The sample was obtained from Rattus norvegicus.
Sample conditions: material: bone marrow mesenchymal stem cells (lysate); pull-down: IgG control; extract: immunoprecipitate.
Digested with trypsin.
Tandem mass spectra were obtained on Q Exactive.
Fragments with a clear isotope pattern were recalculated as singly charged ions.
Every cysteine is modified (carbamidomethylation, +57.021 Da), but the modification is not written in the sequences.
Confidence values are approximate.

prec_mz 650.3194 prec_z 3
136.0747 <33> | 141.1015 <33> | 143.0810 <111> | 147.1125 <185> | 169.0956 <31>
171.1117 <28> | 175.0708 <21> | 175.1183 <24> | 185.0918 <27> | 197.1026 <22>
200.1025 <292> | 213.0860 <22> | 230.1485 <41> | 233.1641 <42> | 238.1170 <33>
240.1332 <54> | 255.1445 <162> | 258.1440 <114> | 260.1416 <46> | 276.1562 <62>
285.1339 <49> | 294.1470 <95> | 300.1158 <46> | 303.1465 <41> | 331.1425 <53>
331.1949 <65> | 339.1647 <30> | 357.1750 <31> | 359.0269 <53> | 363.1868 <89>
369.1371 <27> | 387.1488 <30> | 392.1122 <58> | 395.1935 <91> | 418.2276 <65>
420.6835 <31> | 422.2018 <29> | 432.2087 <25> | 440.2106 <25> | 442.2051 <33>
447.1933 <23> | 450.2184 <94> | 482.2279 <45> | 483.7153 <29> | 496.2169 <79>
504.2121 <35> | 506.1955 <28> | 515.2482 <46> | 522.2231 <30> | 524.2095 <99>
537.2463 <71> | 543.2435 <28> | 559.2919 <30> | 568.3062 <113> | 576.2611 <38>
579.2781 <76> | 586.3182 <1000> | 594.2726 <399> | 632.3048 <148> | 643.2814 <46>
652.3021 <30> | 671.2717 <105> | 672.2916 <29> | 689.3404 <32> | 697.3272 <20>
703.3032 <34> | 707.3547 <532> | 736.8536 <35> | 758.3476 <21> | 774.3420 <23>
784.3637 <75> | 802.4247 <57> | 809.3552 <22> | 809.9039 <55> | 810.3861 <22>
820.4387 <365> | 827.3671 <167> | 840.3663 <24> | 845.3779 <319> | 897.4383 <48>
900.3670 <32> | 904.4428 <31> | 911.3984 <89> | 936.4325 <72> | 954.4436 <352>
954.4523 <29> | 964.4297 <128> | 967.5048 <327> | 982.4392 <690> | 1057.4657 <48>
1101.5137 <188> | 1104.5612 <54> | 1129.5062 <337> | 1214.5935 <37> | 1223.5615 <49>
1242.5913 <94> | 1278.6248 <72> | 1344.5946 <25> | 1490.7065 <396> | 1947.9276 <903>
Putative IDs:
* AAGMKPDSSHFILGSSSEK	99%
Mods: none | Molecular formula: C83H133N23O29S | Precursor error: +0.2 ppm | Explained intensity: 59% | Cleavages seen: 17 of 18 | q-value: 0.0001 | Precursor neutral mass: 1947.936 Da | Stretches of unproven order: none
Peak assignments: 143.08: b2, 147.11: y1, 171.11: internal LG, 175.07: internal SS, 185.09: internal PD-28, 200.10: b3, 213.09: internal PD, 258.14: y2-18, 260.14: internal MK, 276.16: y2, 285.13: internal HF, 300.12: internal PDS, 303.15: a4, 331.14: b4, 363.19: y3, 387.15: internal PDSS, 432.21: y4-18, 450.22: y4, 524.21: internal PDSSH, 537.25: y5, 576.26: y6-18, 594.27: y6, 671.27: internal PDSSHF, 689.34: y7-18, 697.33: y13(2+), 707.35: y7, 736.85: y14-18(2+), 758.35: b8, 802.42: y8-18, 809.90: y15(2+), 820.44: y8, 827.37: b9-18, 845.38: b9, 954.44: a10, 964.43: b10-18, 967.50: y9, 982.44: b10, 1101.51: a11, 1104.56: y10, 1129.51: b11, 1214.59: a12, 1242.59: b12, 1278.62: y12, 1490.71: y14